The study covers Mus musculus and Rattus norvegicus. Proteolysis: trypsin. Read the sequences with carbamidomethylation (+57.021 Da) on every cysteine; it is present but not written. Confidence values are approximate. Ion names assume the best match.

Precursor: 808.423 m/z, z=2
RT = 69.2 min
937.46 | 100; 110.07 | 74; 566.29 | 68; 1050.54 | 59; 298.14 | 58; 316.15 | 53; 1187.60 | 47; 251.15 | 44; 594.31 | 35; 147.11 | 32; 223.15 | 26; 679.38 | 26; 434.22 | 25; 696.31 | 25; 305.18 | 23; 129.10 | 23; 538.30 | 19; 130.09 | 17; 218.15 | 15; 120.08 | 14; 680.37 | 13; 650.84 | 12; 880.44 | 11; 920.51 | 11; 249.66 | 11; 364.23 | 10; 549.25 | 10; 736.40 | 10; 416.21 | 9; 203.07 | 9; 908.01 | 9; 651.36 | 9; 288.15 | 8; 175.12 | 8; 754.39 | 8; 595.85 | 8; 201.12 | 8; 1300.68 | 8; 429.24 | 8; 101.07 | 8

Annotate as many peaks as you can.
147.11 y1
218.15 y2
305.18 y3
434.22 y4
549.25 y5
696.31 y6
880.44 y8
937.46 y9
1050.54 y10
1187.60 y11
594.31 y11++
1300.68 y12
650.84 y12++
203.07 b2
316.15 b3
429.24 b4
566.29 b5
679.38 b6
736.40 b7
920.51 b9
129.10 y1-H2O
130.09 y1-NH3
201.12 y2-NH3
416.21 y4-H2O
298.14 b3-H2O
288.15 a3
538.30 a5
223.15 int IH-CO
251.15 int IH
364.23 int IIH
110.07 immonium H
120.08 immonium F

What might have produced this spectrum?
DSIIHIGAIFDESAK
Match probability: 0.99

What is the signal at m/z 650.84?
That's y12++ at m/z 650.84, in other words the last 12 residues (IHIGAIFDESAK), charge 2+.

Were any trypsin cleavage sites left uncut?
Missed sites: 0.

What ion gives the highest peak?
At m/z 937.46: y9, corresponding to the last 9 residues (GAIFDESAK), charge 1+.